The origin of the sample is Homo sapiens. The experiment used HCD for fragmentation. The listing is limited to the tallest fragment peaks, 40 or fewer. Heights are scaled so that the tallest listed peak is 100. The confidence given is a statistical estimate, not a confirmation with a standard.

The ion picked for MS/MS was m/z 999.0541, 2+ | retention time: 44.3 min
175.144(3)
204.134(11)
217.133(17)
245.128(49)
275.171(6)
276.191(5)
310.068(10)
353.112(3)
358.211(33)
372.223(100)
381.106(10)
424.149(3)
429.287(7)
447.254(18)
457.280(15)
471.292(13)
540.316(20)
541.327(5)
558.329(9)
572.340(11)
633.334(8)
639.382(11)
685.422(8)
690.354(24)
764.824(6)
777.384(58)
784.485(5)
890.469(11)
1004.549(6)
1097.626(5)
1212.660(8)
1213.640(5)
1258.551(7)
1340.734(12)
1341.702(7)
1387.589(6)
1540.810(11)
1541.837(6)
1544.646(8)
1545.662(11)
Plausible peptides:
1. PFIVTVQDGQQVLTVPAGK - 99%
Molecular formula: C91H149N23O27
Monoisotopic mass: 1996.0993 Da
Mass error: -2.8 ppm
Intensity explained: 57%
Protein: GA-binding protein subunit beta-2 (GABPB2, Q8TAK5)
Residues: 297-315
Species: Homo sapiens
Observed mass: 1996.094 Da
Order not shown by the fragments: P1-F2, V6-Q7, G9-Q11, G18-K19
Matched peaks:
175.144(3) "?"
204.134(11) "y2"
217.133(17) "a2"
245.128(49) "b2"
275.171(6) "y3"
276.191(5) "?"
310.068(10) "?"
353.112(3) "?"
358.211(33) "b3"
372.223(100) "y4"
381.106(10) "?"
424.149(3) "?"
429.287(7) "a4"
447.254(18) "?"
457.280(15) "b4"
471.292(13) "y5"
540.316(20) "b5-H2O"
541.327(5) "?"
558.329(9) "b5"
572.340(11) "y6"
633.334(8) "?"
639.382(11) "b6-H2O"
685.422(8) "y7"
690.354(24) "?"
764.824(6) "?"
777.384(58) "?"
784.485(5) "y8"
890.469(11) "?"
1004.549(6) "?"
1097.626(5) "y11"
1212.660(8) "y12"
1213.640(5) "?"
1258.551(7) "?"
1340.734(12) "?"
1341.702(7) "?"
1387.589(6) "?"
1540.810(11) "?"
1541.837(6) "?"
1544.646(8) "?"
1545.662(11) "?"